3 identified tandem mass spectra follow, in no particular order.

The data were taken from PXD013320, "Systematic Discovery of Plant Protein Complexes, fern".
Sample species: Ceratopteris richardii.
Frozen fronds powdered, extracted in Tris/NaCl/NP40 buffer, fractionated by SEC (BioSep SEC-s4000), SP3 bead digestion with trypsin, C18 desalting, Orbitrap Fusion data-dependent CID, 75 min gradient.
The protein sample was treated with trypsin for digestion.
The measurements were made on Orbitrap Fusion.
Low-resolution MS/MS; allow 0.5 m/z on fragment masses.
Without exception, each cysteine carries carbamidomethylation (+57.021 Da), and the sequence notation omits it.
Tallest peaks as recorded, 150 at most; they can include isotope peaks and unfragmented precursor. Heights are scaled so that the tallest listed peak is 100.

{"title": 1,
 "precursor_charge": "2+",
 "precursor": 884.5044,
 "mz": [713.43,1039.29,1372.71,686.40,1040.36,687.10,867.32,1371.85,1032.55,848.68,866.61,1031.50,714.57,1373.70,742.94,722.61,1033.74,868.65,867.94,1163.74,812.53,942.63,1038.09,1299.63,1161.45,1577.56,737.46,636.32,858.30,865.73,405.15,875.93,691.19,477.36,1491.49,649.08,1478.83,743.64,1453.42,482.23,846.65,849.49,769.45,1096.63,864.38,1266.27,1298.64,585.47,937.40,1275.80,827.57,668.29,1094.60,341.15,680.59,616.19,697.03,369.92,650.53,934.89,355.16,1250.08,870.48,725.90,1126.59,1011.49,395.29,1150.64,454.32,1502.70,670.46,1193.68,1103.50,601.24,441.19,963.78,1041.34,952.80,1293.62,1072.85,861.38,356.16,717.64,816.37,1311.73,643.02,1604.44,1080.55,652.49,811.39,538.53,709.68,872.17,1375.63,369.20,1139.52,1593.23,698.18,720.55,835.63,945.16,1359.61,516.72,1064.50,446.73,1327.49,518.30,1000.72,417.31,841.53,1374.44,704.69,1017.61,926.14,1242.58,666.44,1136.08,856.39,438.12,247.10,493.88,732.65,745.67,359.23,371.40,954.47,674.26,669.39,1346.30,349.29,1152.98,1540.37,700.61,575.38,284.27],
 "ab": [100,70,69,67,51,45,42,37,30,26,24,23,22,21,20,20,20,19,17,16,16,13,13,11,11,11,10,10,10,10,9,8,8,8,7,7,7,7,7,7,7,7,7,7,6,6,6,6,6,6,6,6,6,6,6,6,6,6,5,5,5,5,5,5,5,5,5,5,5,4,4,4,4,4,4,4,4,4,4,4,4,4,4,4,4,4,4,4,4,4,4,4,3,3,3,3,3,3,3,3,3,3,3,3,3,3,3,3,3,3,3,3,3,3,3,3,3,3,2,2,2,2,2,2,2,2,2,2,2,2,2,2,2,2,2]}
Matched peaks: 686.40 = y12++ | 1371.85 = y12 | 1031.50 = y9 | 742.94 = y13++ | 722.61 = y6 | 737.46 = b7 | 875.93 = precursor-H2O++ | 1193.68 = b11 | 720.55 = b7-NH3 | 835.63 = y7 | 371.40 = y3-H2O | 575.38 = y5 | 284.27 = b3
Top hit: LGIIPQDPVLFEGTIR (highly likely)
Mods: none
Molecular formula: C82H134N20O23

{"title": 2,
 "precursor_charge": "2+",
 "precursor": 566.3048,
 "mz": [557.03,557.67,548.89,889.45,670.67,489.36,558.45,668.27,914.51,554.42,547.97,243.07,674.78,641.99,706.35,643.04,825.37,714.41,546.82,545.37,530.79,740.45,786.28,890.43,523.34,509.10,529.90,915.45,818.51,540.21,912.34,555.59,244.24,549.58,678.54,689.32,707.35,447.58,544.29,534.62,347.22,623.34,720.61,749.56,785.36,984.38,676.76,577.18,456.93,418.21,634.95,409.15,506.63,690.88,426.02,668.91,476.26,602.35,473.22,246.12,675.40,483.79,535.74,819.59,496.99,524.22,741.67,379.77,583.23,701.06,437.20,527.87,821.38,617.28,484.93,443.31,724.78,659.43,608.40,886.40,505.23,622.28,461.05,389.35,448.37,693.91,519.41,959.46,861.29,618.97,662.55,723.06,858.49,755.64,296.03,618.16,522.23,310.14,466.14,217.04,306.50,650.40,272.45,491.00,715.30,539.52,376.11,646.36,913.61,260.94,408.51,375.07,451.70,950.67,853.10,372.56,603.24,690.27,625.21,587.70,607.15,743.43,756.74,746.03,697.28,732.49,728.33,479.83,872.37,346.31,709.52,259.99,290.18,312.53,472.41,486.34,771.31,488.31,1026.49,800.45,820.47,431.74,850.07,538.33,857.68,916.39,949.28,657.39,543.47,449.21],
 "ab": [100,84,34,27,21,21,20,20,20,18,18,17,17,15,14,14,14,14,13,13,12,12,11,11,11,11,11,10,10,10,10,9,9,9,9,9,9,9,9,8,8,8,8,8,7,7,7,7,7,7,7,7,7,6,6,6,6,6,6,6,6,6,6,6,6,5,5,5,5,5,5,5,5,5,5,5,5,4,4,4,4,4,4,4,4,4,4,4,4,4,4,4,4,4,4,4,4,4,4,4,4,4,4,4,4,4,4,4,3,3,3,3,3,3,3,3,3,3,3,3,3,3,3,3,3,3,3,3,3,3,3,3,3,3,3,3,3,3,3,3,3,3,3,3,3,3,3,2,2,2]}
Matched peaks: 557.03 = precursor-H2O++ | 889.45 = y9 | 489.36 = y5 | 243.07 = b2 | 714.41 = b7 | 890.43 = y9 13C | 818.51 = y8 | 689.32 = y7 | 347.22 = y3 | 785.36 = b8 | 418.21 = y4 | 602.35 = y6 | 246.12 = y2 | 819.59 = y8 13C | 886.40 = b9 | 715.30 = b7 13C | 603.24 = y6 13C | 690.27 = y7 13C
Top hit: LEAESLAATAR (almost certain)
Mods: none
Molecular formula: C47H82N14O18
Species: Ceratopteris richardii

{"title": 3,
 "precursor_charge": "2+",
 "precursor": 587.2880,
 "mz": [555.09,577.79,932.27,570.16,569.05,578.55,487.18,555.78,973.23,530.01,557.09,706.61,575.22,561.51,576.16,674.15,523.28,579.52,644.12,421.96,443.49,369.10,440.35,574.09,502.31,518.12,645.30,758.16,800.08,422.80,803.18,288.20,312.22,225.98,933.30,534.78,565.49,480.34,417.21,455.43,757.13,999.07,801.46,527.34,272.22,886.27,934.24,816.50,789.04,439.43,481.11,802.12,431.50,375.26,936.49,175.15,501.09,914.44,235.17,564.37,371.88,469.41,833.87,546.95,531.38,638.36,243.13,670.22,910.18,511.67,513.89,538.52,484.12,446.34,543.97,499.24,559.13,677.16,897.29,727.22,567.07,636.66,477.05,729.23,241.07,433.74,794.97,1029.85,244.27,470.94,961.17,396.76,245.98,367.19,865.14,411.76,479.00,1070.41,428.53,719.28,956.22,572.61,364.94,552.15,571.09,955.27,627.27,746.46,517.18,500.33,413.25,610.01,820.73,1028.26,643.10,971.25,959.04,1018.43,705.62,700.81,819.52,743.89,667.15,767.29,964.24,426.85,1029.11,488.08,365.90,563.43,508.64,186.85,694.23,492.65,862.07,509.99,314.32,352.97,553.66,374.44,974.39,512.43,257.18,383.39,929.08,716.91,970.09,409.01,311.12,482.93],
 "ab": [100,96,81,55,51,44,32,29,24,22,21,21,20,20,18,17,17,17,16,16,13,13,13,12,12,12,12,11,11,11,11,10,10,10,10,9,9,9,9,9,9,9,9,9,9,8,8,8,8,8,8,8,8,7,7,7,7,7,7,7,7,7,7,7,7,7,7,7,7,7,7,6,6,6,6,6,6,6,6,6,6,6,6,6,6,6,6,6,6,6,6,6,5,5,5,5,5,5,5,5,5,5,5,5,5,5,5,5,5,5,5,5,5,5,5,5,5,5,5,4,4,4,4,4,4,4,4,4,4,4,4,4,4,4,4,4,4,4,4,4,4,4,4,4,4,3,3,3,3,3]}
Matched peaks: 577.79 = precursor-H2O++ | 487.18 = y8++ | 973.23 = y8 | 530.01 = y4 or b5 | 644.12 = y5 or b6 | 443.49 = y7++ | 757.13 = y6 | 886.27 = y7 | 956.22 = y8-NH3 | 955.27 = y8-H2O | 974.39 = y8 13C
Top hit: SLSELNM(ox)AHR (highly likely)
Mods: oxidation on M7
Molecular formula: C47H80N16O17S
Species: Ceratopteris richardii